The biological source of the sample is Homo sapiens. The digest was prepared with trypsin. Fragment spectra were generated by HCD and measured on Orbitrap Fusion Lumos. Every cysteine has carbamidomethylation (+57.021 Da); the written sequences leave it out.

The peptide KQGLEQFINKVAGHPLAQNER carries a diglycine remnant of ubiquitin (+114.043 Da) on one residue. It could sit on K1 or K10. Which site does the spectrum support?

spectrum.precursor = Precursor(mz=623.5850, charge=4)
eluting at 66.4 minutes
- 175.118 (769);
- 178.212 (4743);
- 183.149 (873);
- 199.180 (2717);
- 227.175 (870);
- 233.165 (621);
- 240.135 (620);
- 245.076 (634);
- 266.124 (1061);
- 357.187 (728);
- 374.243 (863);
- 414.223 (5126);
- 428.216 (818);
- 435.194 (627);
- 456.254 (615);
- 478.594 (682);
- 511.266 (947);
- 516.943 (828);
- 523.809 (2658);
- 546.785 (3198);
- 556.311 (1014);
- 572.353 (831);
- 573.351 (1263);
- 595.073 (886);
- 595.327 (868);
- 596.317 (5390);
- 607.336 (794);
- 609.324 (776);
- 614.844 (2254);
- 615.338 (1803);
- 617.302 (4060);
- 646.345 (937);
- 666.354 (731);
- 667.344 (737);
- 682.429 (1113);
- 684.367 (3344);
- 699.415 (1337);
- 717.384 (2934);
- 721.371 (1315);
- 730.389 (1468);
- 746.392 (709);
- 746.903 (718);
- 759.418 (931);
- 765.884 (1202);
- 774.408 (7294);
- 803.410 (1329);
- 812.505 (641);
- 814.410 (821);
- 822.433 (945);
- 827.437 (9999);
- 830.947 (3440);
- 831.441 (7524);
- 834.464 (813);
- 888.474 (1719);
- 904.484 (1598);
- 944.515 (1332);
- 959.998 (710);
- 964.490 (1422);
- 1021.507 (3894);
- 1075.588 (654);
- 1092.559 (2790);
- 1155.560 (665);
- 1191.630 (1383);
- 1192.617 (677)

The site is K10: KQGLEQFINK[+114.0429]VAGHPLAQNER. Placement on K10 fits y13++ at 774.408, y14++ at 830.947 and b7+ at 831.441; placement on K1 does not.

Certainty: very strong
Assigned peaks: {"175.118": "y1+", "240.135": "b2-NH3+", "266.124": "internal-AGH", "357.187": "y6-NH3++", "414.223": "y7++", "428.216": "internal-QGLE", "456.254": "internal-NK[+114.0429]V", "478.594": "y12+++", "511.266": "y9++", "546.785": "y10++", "556.311": "b5+", "596.317": "y11++", "617.302": "y5+", "666.354": "b6-H2O+", "667.344": "b6-NH3+", "684.367": "b6+", "717.384": "y12++", "730.389": "y6+", "765.884": "y13-NH3++", "774.408": "y13++", "814.410": "b7-NH3+", "822.433": "y14-NH3++", "827.437": "y7+", "830.947": "y14++", "831.441": "b7+", "904.484": "y15++", "944.515": "b8+", "959.998": "y16-NH3++", "964.490": "y8+", "1021.507": "y9+", "1092.559": "y10+", "1191.630": "y11+"}